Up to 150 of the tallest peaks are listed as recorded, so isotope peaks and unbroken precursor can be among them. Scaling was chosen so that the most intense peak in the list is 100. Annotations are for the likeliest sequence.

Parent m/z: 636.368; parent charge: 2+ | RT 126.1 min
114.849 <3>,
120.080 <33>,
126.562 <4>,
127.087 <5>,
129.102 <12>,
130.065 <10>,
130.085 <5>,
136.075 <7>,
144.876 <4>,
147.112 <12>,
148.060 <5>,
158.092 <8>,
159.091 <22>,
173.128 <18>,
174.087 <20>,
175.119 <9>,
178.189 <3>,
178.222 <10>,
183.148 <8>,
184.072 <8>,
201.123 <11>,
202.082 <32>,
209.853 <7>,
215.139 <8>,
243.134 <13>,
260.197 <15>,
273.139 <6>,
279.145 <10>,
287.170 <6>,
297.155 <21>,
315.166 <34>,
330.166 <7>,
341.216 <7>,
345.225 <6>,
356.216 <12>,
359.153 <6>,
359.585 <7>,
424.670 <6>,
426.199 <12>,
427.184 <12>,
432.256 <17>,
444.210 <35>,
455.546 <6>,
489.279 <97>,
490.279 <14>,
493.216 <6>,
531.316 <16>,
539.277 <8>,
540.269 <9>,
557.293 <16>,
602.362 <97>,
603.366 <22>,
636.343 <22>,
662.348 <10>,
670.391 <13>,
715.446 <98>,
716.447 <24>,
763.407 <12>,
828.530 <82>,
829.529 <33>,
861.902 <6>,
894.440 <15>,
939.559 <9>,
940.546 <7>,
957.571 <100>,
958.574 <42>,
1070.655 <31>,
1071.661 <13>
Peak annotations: y1-NH3 at 158.092; SL-CO internal at 173.128; a2 at 174.087; y1 at 175.119; b2-H2O at 184.072; SL internal at 201.123; b2 at 202.082; LE-CO internal at 215.139; LE internal at 243.134; a3 at 287.170; b3-H2O at 297.155; b3 at 315.166; SLE internal at 330.166; y3 at 345.225; LEI internal at 356.216; b4-H2O at 426.199; b4-NH3 at 427.184; y4 at 432.256; b4 at 444.210; y5 at 489.279; y5 iso1 at 490.279; b5-H2O at 539.277; b5-NH3 at 540.269; b5 at 557.293; y6 at 602.362; y6 iso1 at 603.366; y7 at 715.446; y7 iso1 at 716.447; y8 at 828.530; y8 iso1 at 829.529; y9-H2O at 939.559; y9-NH3 at 940.546; y9 at 957.571; y9 iso1 at 958.574; y10 at 1070.655; y10 iso1 at 1071.661
Possible identities: {"NSLEILLGSIGR": "very high"}
Formula: C55H98N16O18; Bond coverage: 9 of 11; Source protein: COMM domain-containing protein 3 (COMMD3, Q9UBI1); Residues: 109-120; Precursor neutral mass: 1270.721 Da; Order not fixed by the main ion series: N1-S2, I10-G11

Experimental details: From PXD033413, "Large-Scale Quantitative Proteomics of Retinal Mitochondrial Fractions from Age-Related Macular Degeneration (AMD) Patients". Biological source: Homo sapiens. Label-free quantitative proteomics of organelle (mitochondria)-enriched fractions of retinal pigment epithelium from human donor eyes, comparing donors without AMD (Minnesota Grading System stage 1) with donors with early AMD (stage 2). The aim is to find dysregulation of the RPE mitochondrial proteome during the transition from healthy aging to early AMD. Experimental condition: material: retinal pigment epithelium, organelle-enriched fraction; clinical group: early AMD (Minnesota Grading System stage 2). Peptides were generated by digestion with trypsin. Spectra from Orbitrap Fusion Lumos.